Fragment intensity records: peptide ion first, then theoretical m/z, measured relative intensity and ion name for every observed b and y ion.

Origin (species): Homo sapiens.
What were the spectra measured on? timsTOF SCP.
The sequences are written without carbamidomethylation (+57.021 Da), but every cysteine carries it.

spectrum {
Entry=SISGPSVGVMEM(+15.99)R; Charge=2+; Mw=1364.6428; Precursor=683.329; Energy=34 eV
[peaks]
288.155 | 58 = b3
345.177 | 70 = b4
451.197 | 73 = y3
582.237 | 49 = y4
628.330 | 27 = b7
681.306 | 56 = y5
738.327 | 100 = y6
837.396 | 90 = y7
924.428 | 64 = y8
1021.481 | 45 = y9
1078.502 | 29 = y10
1165.534 | 27 = y11
}

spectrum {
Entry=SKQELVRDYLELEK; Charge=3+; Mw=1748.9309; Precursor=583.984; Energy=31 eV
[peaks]
344.193 | 28 = b3
473.235 | 3 = b4
586.320 | 38 = b5
639.359 | 50 = y10++
681.357 | 47 = b11++
685.388 | 19 = b6
703.880 | 62 = y11++
737.899 | 41 = b12++
767.909 | 100 = y12++
802.420 | 24 = b13++
956.516 | 27 = b8
}

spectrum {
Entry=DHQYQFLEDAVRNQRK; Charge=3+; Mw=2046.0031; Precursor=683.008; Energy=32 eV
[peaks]
253.093 | 99 = b2
273.161 | 93 = y4++
381.152 | 70 = b3
400.746 | 64 = y6++
436.265 | 100 = y7++
493.778 | 56 = y8++
672.274 | 44 = b5
688.376 | 55 = y11++
752.405 | 63 = y12++
833.937 | 78 = y13++
897.966 | 70 = y14++
986.549 | 67 = y8
}

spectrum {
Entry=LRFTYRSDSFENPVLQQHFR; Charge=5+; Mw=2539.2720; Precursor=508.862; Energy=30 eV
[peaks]
230.127 | 71 = y3++
322.187 | 21 = y2
419.240 | 53 = b6++
459.246 | 41 = y3
464.262 | 41 = y7++
512.788 | 33 = y8++
520.270 | 100 = b8++
563.786 | 96 = b9++
569.809 | 41 = y9++
587.305 | 36 = y4
634.331 | 18 = y10++
637.320 | 35 = b10++
681.372 | 25 = b5
701.841 | 65 = b11++
715.363 | 52 = y5
758.863 | 48 = b12++
828.448 | 35 = y6
927.516 | 21 = y7
}

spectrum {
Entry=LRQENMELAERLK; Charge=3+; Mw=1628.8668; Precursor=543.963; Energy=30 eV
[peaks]
270.192 | 46 = b2
308.692 | 49 = y5++
321.172 | 68 = b5++
365.235 | 87 = y6++
398.251 | 46 = b3
416.298 | 61 = y3
451.213 | 6 = b7++
507.755 | 84 = b8++
527.294 | 74 = b4
543.274 | 98 = b9++
545.341 | 44 = y4
552.297 | 78 = y9++
616.378 | 84 = y5
641.337 | 89 = b5
685.846 | 71 = b11++
729.462 | 100 = y6
772.377 | 39 = b6
858.504 | 39 = y7
901.420 | 58 = b7
989.545 | 18 = y8
1014.504 | 41 = b8
}

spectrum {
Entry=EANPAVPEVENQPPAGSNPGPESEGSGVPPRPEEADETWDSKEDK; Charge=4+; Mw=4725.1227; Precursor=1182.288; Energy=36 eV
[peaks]
315.130 | 71 = b3
412.183 | 7 = b4
483.220 | 75 = b5
519.277 | 45 = y4
582.288 | 100 = b6
606.309 | 55 = y5
907.452 | 67 = b9
1472.702 | 52 = b14
}

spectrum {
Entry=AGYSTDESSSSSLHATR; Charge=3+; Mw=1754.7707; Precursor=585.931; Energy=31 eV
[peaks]
242.635 | 59 = y4++
276.167 | 5 = y2
292.129 | 11 = b3
342.693 | 70 = y6++
347.204 | 43 = y3
379.161 | 47 = b4
386.209 | 38 = y7++
429.725 | 61 = y8++
473.241 | 36 = y9++
484.263 | 68 = y4
516.757 | 51 = y10++
581.278 | 100 = y11++
597.347 | 49 = y5
638.792 | 71 = y12++
684.379 | 15 = y6
689.316 | 83 = y13++
732.832 | 100 = y14++
771.411 | 34 = y7
814.363 | 57 = y15++
842.874 | 46 = y16++
858.443 | 28 = y8
945.475 | 35 = y9
1032.507 | 46 = y10
1276.576 | 20 = y12
1464.656 | 11 = y14
}

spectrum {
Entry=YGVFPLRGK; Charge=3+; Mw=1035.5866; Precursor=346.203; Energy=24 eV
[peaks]
285.690 | 77 = y5++
359.224 | 100 = y6++
360.235 | 78 = y3
473.319 | 58 = y4
570.372 | 95 = y5
717.441 | 74 = y6
}

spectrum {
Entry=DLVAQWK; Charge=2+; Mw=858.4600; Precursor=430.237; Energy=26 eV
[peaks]
333.192 | 57 = y2
461.251 | 31 = y3
532.288 | 100 = y4
631.356 | 85 = y5
744.440 | 16 = y6
}

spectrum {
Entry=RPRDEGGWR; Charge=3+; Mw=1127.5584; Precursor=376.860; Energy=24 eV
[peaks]
238.124 | 94 = y4++
254.161 | 55 = b2
418.220 | 95 = y3
475.241 | 91 = y4
486.736 | 100 = y8++
604.284 | 75 = y5
719.311 | 46 = y6
}

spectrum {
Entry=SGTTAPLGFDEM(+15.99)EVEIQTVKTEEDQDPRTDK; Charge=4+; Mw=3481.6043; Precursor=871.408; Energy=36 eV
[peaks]
347.156 | 57 = b4
418.193 | 100 = b5
515.246 | 30 = b6
616.341 | 57 = y5
628.330 | 37 = b7
685.352 | 22 = b8
895.432 | 49 = y15++
1016.495 | 13 = y17++
1076.490 | 26 = b11
1190.565 | 33 = b22++
}